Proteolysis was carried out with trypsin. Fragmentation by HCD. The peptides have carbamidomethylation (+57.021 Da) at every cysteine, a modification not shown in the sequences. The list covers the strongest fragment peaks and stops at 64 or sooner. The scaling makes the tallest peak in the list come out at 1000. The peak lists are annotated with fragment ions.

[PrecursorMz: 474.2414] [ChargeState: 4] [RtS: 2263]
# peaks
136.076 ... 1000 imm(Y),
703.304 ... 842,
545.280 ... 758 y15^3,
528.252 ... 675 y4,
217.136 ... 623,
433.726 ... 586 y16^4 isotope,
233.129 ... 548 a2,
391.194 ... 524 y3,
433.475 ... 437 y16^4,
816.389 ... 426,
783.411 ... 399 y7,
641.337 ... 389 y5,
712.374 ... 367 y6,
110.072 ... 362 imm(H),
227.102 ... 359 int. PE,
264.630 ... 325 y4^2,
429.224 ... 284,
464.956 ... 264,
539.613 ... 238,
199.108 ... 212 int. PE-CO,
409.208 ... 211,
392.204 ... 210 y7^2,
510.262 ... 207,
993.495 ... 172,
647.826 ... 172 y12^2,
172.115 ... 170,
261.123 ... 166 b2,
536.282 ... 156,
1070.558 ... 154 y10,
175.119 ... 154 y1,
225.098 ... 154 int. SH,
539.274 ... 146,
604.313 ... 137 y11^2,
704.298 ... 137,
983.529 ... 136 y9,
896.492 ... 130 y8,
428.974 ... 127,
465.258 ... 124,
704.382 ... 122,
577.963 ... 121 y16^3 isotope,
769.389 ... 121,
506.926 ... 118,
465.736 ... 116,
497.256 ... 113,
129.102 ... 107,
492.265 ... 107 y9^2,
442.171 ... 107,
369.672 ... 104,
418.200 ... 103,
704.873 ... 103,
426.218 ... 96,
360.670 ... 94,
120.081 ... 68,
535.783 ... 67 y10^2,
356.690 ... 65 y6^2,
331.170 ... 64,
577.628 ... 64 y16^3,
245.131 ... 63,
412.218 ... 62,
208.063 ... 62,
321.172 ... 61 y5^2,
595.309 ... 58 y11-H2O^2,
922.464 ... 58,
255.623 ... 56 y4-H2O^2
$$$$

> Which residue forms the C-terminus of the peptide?
Arginine, written R.

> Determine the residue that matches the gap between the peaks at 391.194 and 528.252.
Observed difference: 137.058. Matching residue: histidine (H). Residue mass: 137.059.

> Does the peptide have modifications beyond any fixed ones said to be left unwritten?
No, there is none to report.

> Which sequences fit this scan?
- YPPELSHSSLAALHSER - 99%